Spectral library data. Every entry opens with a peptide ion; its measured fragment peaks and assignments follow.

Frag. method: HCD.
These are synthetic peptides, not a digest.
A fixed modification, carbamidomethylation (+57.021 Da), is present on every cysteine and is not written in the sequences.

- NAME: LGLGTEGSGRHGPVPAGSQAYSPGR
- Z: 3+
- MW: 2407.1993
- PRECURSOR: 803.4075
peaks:
    mz: 143.12 | i: 0.123 | assignment: a2
    mz: 171.11 | i: 0.152 | assignment: b2
    mz: 312.16 | i: 0.108 | assignment: y3-NH3
    mz: 329.19 | i: 0.160 | assignment: y3
    mz: 416.23 | i: 0.138 | assignment: y4
    mz: 545.77 | i: 0.356 | assignment: y11²⁺
    mz: 561.78 | i: 0.143 | assignment: b12²⁺
    mz: 579.29 | i: 0.179 | assignment: y5
    mz: 610.31 | i: 0.083 | assignment: b13²⁺
    mz: 645.85 | i: 0.160
    mz: 650.33 | i: 0.180 | assignment: y6
    mz: 659.85 | i: 0.149 | assignment: b14²⁺
    mz: 709.01 | i: 0.087 | assignment: y22³⁺
    mz: 720.39 | i: 0.090
    mz: 740.41 | i: 0.333
    mz: 760.41 | i: 0.166
    mz: 778.38 | i: 0.105 | assignment: y7
    mz: 847.43 | i: 0.103 | assignment: y17²⁺
    mz: 847.93 | i: 0.124 | assignment: y17²⁺ iso1
    mz: 865.42 | i: 0.105 | assignment: y8
    mz: 890.94 | i: 0.152 | assignment: y18²⁺
    mz: 911.44 | i: 0.094
    mz: 919.46 | i: 0.583 | assignment: y19²⁺
    mz: 922.44 | i: 0.330 | assignment: y9
    mz: 974.97 | i: 0.084 | assignment: y20-H2O²⁺
    mz: 975.47 | i: 0.147 | assignment: y10-H2O
    mz: 983.98 | i: 0.412 | assignment: y20²⁺
    mz: 993.47 | i: 0.212 | assignment: y10
    mz: 1034.50 | i: 0.290 | assignment: y21²⁺
    mz: 1054.01 | i: 0.125 | assignment: y22-H2O²⁺
    mz: 1054.49 | i: 0.139
    mz: 1055.01 | i: 0.146
    mz: 1063.01 | i: 0.721 | assignment: y22²⁺
    mz: 1073.50 | i: 0.089 | assignment: y11-NH3
    mz: 1090.53 | i: 1.000 | assignment: y11
    mz: 1120.05 | i: 0.107
    mz: 1148.09 | i: 0.141
    mz: 1148.57 | i: 0.262
    mz: 1290.68 | i: 0.111
    mz: 1343.66 | i: 0.095 | assignment: y14
//
Chance of being right: 99%

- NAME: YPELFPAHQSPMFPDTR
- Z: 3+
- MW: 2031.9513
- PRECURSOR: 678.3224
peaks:
    mz: 120.08 | i: 0.089 | assignment: imm(F)
    mz: 136.08 | i: 0.281 | assignment: imm(Y)
    mz: 227.10 | i: 0.185 | assignment: internal PE
    mz: 233.13 | i: 0.254 | assignment: a2
    mz: 261.12 | i: 0.213 | assignment: b2
    mz: 276.17 | i: 1.000 | assignment: y2
    mz: 340.19 | i: 0.116 | assignment: internal PEL
    mz: 390.16 | i: 0.229 | assignment: b3
    mz: 432.21 | i: 0.213 | assignment: y7²⁺
    mz: 478.24 | i: 0.177 | assignment: b8²⁺
    mz: 486.75 | i: 0.090
    mz: 488.24 | i: 0.197 | assignment: y4
    mz: 503.25 | i: 0.182 | assignment: b4
    mz: 542.27 | i: 0.213 | assignment: b9²⁺
    mz: 572.81 | i: 0.398
    mz: 585.78 | i: 0.316 | assignment: b10²⁺
    mz: 608.28 | i: 0.133 | assignment: y10²⁺
    mz: 617.96 | i: 0.091
    mz: 618.30 | i: 0.166 | assignment: internal PAHQSP
    mz: 623.97 | i: 0.983 | assignment: y16³⁺
    mz: 650.32 | i: 0.114 | assignment: b5
    mz: 672.32 | i: 0.172 | assignment: precursor-H2O³⁺
    mz: 672.65 | i: 0.336 | assignment: precursor-NH3³⁺
    mz: 692.32 | i: 0.521 | assignment: y12²⁺
    mz: 699.83 | i: 0.109 | assignment: b12²⁺
    mz: 765.86 | i: 0.508 | assignment: y13²⁺
    mz: 766.36 | i: 0.535 | assignment: y6
    mz: 818.40 | i: 0.087 | assignment: b7
    mz: 822.40 | i: 0.267 | assignment: y14²⁺
    mz: 863.41 | i: 0.589 | assignment: y7
    mz: 877.92 | i: 0.102 | assignment: y15-H2O²⁺
    mz: 879.40 | i: 0.284 | assignment: b15²⁺
    mz: 886.92 | i: 0.426 | assignment: y15²⁺
    mz: 887.42 | i: 0.560 | assignment: y15²⁺ iso1
    mz: 935.45 | i: 0.176 | assignment: y16²⁺
    mz: 935.95 | i: 0.241 | assignment: y16²⁺ iso1
    mz: 950.44 | i: 0.355 | assignment: y8
    mz: 955.46 | i: 0.116 | assignment: b8
    mz: 1078.49 | i: 0.112 | assignment: y9
    mz: 1111.52 | i: 0.092
//
Chance of being right: 99%

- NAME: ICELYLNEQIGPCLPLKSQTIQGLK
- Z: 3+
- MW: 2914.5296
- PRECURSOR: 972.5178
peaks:
    mz: 131.12 | i: 0.149
    mz: 246.13 | i: 0.085 | assignment: a2
    mz: 257.09 | i: 0.089
    mz: 274.12 | i: 0.479 | assignment: b2
    mz: 290.08 | i: 0.258 | assignment: internal CE
    mz: 312.16 | i: 0.245
    mz: 317.22 | i: 0.163 | assignment: y3
    mz: 372.15 | i: 0.109 | assignment: internal NEQ
    mz: 403.16 | i: 1.000 | assignment: b3
    mz: 445.28 | i: 0.102 | assignment: y4
    mz: 485.24 | i: 0.100 | assignment: internal LNEQ
    mz: 516.25 | i: 0.220 | assignment: b4
    mz: 566.23 | i: 0.223 | assignment: internal CELY
    mz: 679.31 | i: 0.182 | assignment: b5
    mz: 791.95 | i: 0.197 | assignment: y14²⁺
    mz: 820.47 | i: 0.436 | assignment: y15²⁺
    mz: 820.96 | i: 0.615 | assignment: y15²⁺ iso1
    mz: 874.50 | i: 0.163 | assignment: y8
    mz: 877.00 | i: 0.172 | assignment: y16²⁺
    mz: 877.51 | i: 0.241 | assignment: y16²⁺ iso1
    mz: 932.53 | i: 0.106 | assignment: y17-NH3²⁺
    mz: 933.02 | i: 0.156 | assignment: y17-NH3²⁺ iso1
    mz: 941.05 | i: 0.096 | assignment: y17²⁺
    mz: 941.54 | i: 0.161
    mz: 1005.56 | i: 0.124 | assignment: y18²⁺
    mz: 1006.06 | i: 0.204 | assignment: y18²⁺ iso1
    mz: 1062.58 | i: 0.320 | assignment: y19²⁺
    mz: 1063.08 | i: 0.654 | assignment: y19²⁺ iso1
    mz: 1110.62 | i: 0.083 | assignment: y20-NH3²⁺
    mz: 1119.13 | i: 0.277 | assignment: y20²⁺
    mz: 1119.62 | i: 0.624 | assignment: y20²⁺ iso1
    mz: 1200.67 | i: 0.197 | assignment: y21²⁺
    mz: 1201.15 | i: 0.617
    mz: 1212.74 | i: 0.353 | assignment: y11
    mz: 1257.70 | i: 0.227
    mz: 1313.70 | i: 0.086
    mz: 1322.22 | i: 0.292
    mz: 1583.89 | i: 0.116
    mz: 1639.92 | i: 0.170 | assignment: y15
    mz: 1640.92 | i: 0.246 | assignment: y15 iso1
//
Chance of being right: 99%

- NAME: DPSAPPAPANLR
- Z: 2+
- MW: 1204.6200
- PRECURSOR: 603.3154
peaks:
    mz: 159.08 | i: 0.016 | assignment: internal SA
    mz: 175.12 | i: 0.015 | assignment: y1
    mz: 185.09 | i: 0.017 | assignment: a2
    mz: 209.09 | i: 0.015
    mz: 213.09 | i: 0.026 | assignment: b2
    mz: 276.17 | i: 0.023
    mz: 282.11 | i: 0.113 | assignment: b3-H2O
    mz: 296.12 | i: 0.024
    mz: 300.12 | i: 0.053 | assignment: b3
    mz: 335.13 | i: 0.044
    mz: 339.17 | i: 0.018
    mz: 343.16 | i: 0.015 | assignment: a4
    mz: 347.20 | i: 0.030
    mz: 349.15 | i: 0.022
    mz: 353.14 | i: 0.249 | assignment: b4-H2O
    mz: 367.16 | i: 0.069
    mz: 369.71 | i: 0.015 | assignment: y7²⁺
    mz: 371.15 | i: 0.111 | assignment: b4
    mz: 418.24 | i: 1.000 | assignment: y8²⁺
    mz: 453.76 | i: 0.017 | assignment: y9²⁺
    mz: 468.21 | i: 0.025 | assignment: b5
    mz: 490.23 | i: 0.012
    mz: 500.18 | i: 0.014
    mz: 528.17 | i: 0.050
    mz: 538.76 | i: 0.012
    mz: 545.80 | i: 0.013 | assignment: y11²⁺
    mz: 547.28 | i: 0.072
    mz: 570.33 | i: 0.030 | assignment: y5
    mz: 641.26 | i: 0.013
    mz: 660.37 | i: 0.080
    mz: 708.87 | i: 0.017
    mz: 738.42 | i: 0.089 | assignment: y7
    mz: 790.40 | i: 0.015
    mz: 821.38 | i: 0.097
    mz: 825.92 | i: 0.017
    mz: 835.48 | i: 0.583 | assignment: y8
    mz: 892.42 | i: 0.017
    mz: 906.51 | i: 0.024 | assignment: y9
    mz: 979.45 | i: 0.026
    mz: 993.54 | i: 0.024 | assignment: y10
//
Chance of being right: 99%